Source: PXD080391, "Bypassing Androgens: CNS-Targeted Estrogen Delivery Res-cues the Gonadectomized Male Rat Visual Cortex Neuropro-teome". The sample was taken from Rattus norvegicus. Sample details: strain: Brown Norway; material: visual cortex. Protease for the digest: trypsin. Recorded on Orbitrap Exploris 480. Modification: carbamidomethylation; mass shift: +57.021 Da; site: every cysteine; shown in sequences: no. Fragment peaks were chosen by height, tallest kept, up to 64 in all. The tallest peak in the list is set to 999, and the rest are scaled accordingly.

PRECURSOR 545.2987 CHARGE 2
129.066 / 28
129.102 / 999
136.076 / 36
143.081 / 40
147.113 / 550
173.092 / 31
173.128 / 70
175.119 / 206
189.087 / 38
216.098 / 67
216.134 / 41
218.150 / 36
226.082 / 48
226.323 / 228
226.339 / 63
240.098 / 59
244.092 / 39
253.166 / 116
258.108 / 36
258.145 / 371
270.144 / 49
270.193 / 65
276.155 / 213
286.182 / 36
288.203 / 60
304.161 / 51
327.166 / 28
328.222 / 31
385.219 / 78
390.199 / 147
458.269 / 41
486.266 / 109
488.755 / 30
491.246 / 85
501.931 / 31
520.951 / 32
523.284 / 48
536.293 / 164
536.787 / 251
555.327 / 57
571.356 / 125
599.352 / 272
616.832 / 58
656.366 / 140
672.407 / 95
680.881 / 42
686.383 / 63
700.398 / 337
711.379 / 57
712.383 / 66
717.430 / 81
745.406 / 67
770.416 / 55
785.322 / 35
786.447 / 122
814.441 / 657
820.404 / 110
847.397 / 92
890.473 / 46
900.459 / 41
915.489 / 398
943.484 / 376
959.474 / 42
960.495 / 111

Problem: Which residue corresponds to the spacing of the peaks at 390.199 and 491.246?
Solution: Gap 101.047: threonine (T), residue mass 101.048.

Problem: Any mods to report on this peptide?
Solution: Negative.

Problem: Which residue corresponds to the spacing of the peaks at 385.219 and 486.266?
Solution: The distance between the peaks is 101.047, which fits the residue mass of threonine (T), 101.048.

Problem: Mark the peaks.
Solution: 129.10 y1-H2O; 147.11 y1; 216.10 internal TN; 226.08 internal NE-H2O; 244.09 internal NE; 253.17 b2-NH3; 258.15 y2-H2O; 270.19 b2; 276.16 y2; 385.22 b3; 390.20 y3; 458.27 a4; 486.27 b4; 488.76 y8++; 491.25 y4; 536.29 precursor-H2O++; 536.79 precursor-NH3++; 571.36 a5; 599.35 b5; 672.41 a6; 700.40 b6; 786.45 a7; 814.44 b7; 820.40 y7; 915.49 a8; 943.48 b8; 959.47 y8-NH3

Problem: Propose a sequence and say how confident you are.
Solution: LRDTLTNEK (prob. 99%)

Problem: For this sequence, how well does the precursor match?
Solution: The calculated m/z comes out at 545.2986, for an error of +0.2 ppm.

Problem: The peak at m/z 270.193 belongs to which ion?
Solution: The ion observed at m/z 270.193 is b2. It represents the first 2 residues (LR), charge 1+.

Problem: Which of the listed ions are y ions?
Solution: y1, y2, y3, y4, y7 and y8.